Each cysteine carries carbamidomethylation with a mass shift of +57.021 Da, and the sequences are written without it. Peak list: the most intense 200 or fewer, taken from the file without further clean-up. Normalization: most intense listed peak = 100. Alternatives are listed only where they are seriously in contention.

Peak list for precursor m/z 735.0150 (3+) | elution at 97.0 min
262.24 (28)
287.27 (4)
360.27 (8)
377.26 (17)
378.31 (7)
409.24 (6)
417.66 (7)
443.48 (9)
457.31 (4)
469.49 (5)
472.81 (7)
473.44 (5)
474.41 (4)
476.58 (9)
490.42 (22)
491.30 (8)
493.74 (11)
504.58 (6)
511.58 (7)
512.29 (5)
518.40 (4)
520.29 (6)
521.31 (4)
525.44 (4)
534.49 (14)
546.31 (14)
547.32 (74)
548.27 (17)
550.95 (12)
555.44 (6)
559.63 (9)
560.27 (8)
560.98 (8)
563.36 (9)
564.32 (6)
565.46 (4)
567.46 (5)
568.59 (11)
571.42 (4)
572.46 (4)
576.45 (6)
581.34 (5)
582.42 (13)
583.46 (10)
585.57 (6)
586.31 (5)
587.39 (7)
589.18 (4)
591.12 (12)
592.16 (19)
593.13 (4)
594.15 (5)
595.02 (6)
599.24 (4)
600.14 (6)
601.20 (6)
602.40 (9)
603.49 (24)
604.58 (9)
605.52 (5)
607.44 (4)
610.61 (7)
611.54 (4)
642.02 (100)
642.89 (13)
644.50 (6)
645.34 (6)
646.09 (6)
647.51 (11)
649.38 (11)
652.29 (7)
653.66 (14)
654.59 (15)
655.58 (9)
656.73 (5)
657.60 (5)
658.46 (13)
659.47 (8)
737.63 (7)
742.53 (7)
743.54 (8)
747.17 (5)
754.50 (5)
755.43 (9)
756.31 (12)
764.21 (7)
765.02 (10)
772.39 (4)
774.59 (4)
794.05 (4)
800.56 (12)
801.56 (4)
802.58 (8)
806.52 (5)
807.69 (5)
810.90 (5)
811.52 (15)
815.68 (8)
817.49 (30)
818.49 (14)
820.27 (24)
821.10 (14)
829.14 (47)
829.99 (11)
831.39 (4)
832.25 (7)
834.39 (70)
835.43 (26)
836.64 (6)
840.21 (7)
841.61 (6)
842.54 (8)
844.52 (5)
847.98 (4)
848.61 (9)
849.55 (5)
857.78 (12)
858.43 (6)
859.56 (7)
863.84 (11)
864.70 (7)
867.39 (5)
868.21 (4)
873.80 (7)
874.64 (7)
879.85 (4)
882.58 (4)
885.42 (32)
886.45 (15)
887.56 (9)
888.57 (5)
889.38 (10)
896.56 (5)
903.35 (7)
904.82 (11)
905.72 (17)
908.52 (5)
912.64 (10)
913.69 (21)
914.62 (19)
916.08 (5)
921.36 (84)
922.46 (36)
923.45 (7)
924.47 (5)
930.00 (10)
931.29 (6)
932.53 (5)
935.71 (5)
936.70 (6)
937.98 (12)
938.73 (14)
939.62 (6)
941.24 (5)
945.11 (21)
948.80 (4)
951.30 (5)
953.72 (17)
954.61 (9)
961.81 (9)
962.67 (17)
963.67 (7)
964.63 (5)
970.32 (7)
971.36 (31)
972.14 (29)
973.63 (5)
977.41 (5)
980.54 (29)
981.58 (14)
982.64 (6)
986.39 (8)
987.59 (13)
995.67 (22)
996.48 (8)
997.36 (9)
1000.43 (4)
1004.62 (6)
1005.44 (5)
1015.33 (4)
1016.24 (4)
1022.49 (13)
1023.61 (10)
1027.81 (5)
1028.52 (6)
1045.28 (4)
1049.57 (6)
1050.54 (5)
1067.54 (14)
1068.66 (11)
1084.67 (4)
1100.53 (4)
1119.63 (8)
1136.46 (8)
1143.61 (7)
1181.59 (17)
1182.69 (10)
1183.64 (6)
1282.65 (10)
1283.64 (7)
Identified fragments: 262.24: y2; 377.26: y3; 490.42: y4; 491.30: y4 isotope; 534.49: b9^2+; 546.31: b4; 547.32: y5; 548.27: y5 isotope; 603.49: b5 or y12-H2O^2+; 642.02: b11^2+; 817.49: b7; 818.49: b7 isotope; 829.14: b15^2+; 834.39: y8; 835.43: y8 isotope; 848.61: b16-H2O^2+; 921.36: y9; 922.46: y9 isotope; 971.36: b18^2+; 980.54: b8; 981.58: b8 isotope; 1022.49: y10; 1023.61: y10 isotope; 1067.54: b9; 1068.66: b9 isotope; 1181.59: b10; 1182.69: b10 isotope; 1282.65: b11; 1283.64: b11 isotope
Peptide candidates:
1. FRLEGVDYSNTSTGEGLDSR	very strong
Explained intensity: 37%
Bonds covered: 11 of 19
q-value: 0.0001
From protein: Uncharacterized protein (B9G79_17210, A0A1Z3NCH5)
Species: Bdellovibrio bacteriovorus
Measured neutral mass: 2202.023 Da
Order not fixed by the main ion series: F1-E4, G5-D7, T13-E15, S19-R20

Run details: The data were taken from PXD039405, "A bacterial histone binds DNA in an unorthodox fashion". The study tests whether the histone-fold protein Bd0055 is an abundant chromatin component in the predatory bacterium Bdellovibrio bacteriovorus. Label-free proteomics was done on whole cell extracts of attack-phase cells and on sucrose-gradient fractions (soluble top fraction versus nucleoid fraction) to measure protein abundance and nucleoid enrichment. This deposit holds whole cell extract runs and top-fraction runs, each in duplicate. Conditions of this sample: organism: Bdellovibrio bacteriovorus; material: cells; extract: sucrose gradient top fraction (soluble cytosolic proteins); method: LTQ Orbitrap Velos, CID, 120 min stepped gradient. Peptides were generated by digestion with trypsin. The fragmentation method was CID. MS2 resolution: low (0.5 m/z tolerance).